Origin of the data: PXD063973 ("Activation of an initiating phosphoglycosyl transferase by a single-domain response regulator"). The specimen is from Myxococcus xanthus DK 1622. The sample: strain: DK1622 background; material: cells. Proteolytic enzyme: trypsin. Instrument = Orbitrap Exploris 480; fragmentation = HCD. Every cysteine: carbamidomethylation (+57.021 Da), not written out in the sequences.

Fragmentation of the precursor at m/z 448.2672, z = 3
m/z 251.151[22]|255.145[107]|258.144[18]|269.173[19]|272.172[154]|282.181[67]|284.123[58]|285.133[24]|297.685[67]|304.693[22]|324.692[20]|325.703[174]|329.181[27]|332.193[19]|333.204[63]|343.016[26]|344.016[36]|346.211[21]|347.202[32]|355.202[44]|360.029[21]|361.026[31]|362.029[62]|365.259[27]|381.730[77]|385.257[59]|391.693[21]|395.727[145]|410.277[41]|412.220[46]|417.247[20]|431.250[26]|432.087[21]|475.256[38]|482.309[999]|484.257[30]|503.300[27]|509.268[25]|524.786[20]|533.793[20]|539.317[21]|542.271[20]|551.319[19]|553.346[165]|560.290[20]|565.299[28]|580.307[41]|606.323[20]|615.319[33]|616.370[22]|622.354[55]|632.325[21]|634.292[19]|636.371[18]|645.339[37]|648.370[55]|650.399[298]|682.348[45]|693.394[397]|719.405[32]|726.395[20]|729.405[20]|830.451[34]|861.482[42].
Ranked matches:
1) GPEKPLAPAPLPR: 99%
Mods: none
Molecular formula: C62H103N17O16
Matched intensity: 69%
Cleavages seen: 9 of 12
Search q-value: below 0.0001
Protein match: Serine/threonine protein kinase (MXAN_0871, Q1DDZ1)
Residues: 442-454
Precursor neutral mass: 1341.780 Da
Assigned peaks:
y2	272.17
y3	385.26
y4	482.31
y5	553.35
y6	650.40
y6^2	325.70
b3	284.12
b4	412.22
b5	509.27
b6	622.35
b7	693.39
b7^2	347.20
b8^2	395.73
b9	861.48
b9^2	431.25
y2-NH3	255.15
internal EK	258.14
internal PLA	282.18
internal KPLA	410.28
internal PEKPLA	636.37